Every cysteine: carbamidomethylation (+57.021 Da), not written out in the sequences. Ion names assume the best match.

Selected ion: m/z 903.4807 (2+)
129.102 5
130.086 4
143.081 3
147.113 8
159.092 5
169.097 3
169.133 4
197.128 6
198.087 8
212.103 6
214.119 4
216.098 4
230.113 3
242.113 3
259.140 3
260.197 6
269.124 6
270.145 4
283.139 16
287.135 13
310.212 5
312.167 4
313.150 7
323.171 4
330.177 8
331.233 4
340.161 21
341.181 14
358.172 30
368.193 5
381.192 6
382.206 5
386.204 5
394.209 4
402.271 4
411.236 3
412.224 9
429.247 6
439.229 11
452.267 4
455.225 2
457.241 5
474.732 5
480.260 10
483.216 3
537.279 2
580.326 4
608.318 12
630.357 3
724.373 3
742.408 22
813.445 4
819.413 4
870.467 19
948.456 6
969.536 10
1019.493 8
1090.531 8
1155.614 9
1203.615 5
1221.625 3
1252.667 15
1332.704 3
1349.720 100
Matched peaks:
- y1, 147.113
- y2, 260.197
- y3, 331.233
- y4, 402.271
- y7, 742.408
- y8, 813.445
- y9, 870.467
- y10, 969.536
- y11, 1155.614
- y12, 1252.667
- y13, 1349.720
- b3, 216.098
- b4, 287.135
- b5, 358.172
- b6, 457.241
- y1-H2O, 129.102
- y1-NH3, 130.086
- y13-NH3, 1332.704
- b3-H2O, 198.087
- b4-H2O, 269.124
- b5-H2O, 340.161
- b6-H2O, 439.229
- b9-H2O, 819.413
- a4, 259.140
- a5, 330.177
- a6, 429.247
- internal-AA, 143.081
- internal-AP, 169.097
- internal-VP-CO, 169.133
- internal-VP, 197.128
- internal-PN, 212.103
- internal-AAA, 214.119
- internal-SAA, 230.113
- internal-APN, 283.139
- internal-PPW, 381.192
- internal-VPPW, 480.260
- internal-PNEAA, 483.216
- internal-PPWVG, 537.279
- internal-PPWVGA, 608.318
- imm W, 159.092
Leading candidate: GSAAAVPPWVGAPNEAALK
Estimated probability: 99%
Calculated mass: 1804.9472 Da | Mass error: -0.2 ppm | Matched intensity: 77% | Measured neutral mass: 1804.947 Da | Order not fixed by the main ion series: G1-A3, P13-E15

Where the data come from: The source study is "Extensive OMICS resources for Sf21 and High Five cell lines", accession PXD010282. Species in the dataset: Spodoptera frugiperda and Trichoplusia ni. Sample details: strain: Sf21; material: cells; extract: tryptic peptides, high pH reversed-phase prefractionated; method: MaxQuant Andromeda peak list, HCD FTMS. Digested with trypsin. These are deconvoluted peaks, so an ion of higher charge, the precursor included, can appear at its 1+ m/z.